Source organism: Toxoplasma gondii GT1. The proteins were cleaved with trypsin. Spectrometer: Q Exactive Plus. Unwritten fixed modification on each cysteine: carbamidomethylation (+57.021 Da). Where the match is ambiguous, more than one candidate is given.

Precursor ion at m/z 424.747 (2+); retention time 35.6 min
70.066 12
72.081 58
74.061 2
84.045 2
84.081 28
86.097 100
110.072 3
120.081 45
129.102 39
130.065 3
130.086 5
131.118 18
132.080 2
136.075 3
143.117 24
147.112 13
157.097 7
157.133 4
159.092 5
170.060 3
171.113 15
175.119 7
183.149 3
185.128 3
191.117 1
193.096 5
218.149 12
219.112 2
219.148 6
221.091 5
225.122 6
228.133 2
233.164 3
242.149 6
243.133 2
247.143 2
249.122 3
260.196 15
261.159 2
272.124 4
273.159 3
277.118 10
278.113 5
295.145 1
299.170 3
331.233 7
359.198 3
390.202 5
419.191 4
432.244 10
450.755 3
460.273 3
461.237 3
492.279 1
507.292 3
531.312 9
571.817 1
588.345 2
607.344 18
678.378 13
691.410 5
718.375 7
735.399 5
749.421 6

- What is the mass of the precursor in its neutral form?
  The value is 847.479 Da, the product of (m/z − 1.00728) and 2.

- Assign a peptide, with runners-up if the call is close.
  VAFVGDLK
Confidence: near certain, 99%

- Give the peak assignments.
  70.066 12 ?
72.081 58 imm(V)
74.061 2 ?
84.045 2 ?
84.081 28 imm(K-NH3)
86.097 100 imm(L/I)
110.072 3 ?
120.081 45 imm(F)
129.102 39 y1-H2O
130.065 3 ?
130.086 5 y1-NH3
131.118 18 ?
132.080 2 ?
136.075 3 ?
143.117 24 a2
147.112 13 y1
157.097 7 internal-VG
157.133 4 ?
159.092 5 ?
170.060 3 ?
171.113 15 b2
175.119 7 ?
183.149 3 ?
185.128 3 ?
191.117 1 internal-AF-CO
193.096 5 ?
218.149 12 ?
219.112 2 internal-AF
219.148 6 internal-FV-CO
221.091 5 ?
225.122 6 ?
228.133 2 ?
233.164 3 ?
242.149 6 ?
243.133 2 ?
247.143 2 internal-FV
249.122 3 ?
260.196 15 y2
261.159 2 ?
272.124 4 internal-VGD
273.159 3 ?
277.118 10 ?
278.113 5 ?
295.145 1 ?
299.170 3 ?
331.233 7 ?
359.198 3 ?
390.202 5 ?
419.191 4 internal-FVGD
432.244 10 y4
450.755 3 ?
460.273 3 ?
461.237 3 ?
492.279 1 ?
507.292 3 ?
531.312 9 y5
571.817 1 ?
588.345 2 ?
607.344 18 ?
678.378 13 y6
691.410 5 ?
718.375 7 ?
735.399 5 ?
749.421 6 y7

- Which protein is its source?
  Aspartate carbamoyltransferase (TGGT1_291640, A0A125YIT2), residues 250 to 257.

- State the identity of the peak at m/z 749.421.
  Identity of m/z 749.421: y7 - the last 7 residues (AFVGDLK), charge 1+.

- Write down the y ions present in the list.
  y1, y2, y4, y5, y6 and y7.